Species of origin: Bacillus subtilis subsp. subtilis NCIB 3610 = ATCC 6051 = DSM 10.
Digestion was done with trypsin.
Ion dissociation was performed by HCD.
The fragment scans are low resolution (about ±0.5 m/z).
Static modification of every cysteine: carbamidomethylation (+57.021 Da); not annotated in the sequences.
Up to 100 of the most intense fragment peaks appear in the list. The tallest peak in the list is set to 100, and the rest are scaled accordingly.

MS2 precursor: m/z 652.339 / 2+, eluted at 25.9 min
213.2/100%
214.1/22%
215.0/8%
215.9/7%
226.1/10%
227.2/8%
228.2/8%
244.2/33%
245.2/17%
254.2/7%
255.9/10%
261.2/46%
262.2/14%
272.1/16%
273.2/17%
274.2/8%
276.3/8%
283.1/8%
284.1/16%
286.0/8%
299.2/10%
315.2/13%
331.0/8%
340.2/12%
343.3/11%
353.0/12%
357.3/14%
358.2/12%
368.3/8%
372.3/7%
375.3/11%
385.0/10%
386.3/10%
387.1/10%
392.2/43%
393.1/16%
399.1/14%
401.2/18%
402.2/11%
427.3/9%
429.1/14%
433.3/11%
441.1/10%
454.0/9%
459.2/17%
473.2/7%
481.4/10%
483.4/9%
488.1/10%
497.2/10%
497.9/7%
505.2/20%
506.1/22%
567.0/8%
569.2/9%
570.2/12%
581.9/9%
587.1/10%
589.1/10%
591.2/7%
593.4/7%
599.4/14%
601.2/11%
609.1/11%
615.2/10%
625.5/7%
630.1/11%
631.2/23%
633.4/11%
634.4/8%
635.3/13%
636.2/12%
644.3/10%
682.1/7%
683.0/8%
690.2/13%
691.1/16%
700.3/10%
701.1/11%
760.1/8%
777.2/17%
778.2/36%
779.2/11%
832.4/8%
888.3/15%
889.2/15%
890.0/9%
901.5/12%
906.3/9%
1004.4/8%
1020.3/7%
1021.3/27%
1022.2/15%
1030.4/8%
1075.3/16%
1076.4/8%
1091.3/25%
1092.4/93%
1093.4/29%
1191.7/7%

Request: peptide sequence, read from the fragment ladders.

For precursor m/z 652.339 and charge 2+: neutral mass 1302.663 Da.

Series: y; read from: C-terminus; start: water plus a proton (19.018):
y2 261.2: +242.2 = a gap that could be E + L/I, or K/Q + N
y3 392.2: +131.0 = M
y4 505.2: +113.0 = L/I
y5 633.4: +128.2 = K/Q
y6 690.2: +56.8 = G
y7 777.2: +87.0 = S
y9 1020.3: +243.1 = a gap that could be D + K/Q, or E + N, or G + W, or R + S
y10 1091.3: +71.0 = A
Whole peptide (MH+) minus the last y ion: 212.4 = a gap that could be D + P, or L/I + V

We read the b series from the N-terminus, starting from a proton (1.007):
b2 213.2: +212.2 = a gap that could be D + P, or L/I + V
b3 284.1: +70.9 = A
b4 399.1: +115.0 = D

Across the two ladders, b 399.1 to the complement of y 777.2: 128.4 = K/Q

Putting the steps together: (212.2 Da)AD(K/Q)SG(K/Q)LM(242.2 Da). This is not a full sequence. L = Leu or Ile.

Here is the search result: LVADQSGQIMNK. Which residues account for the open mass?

LV weighs 212.152, for the gap of 212.2.
NK weighs 242.138, for the gap of 242.2.
Its calculated mass is 1302.660 Da, and the precursor gives 1302.663.

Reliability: firm
Peaks accounted for: y2 = 261.2; y3 = 392.2; y4 = 505.2; y5 = 633.4; y6 = 690.2; y7 = 777.2; y9 = 1020.3; y10 = 1091.3; b2 = 213.2; b3 = 284.1; b4 = 399.1; y3 13C = 393.1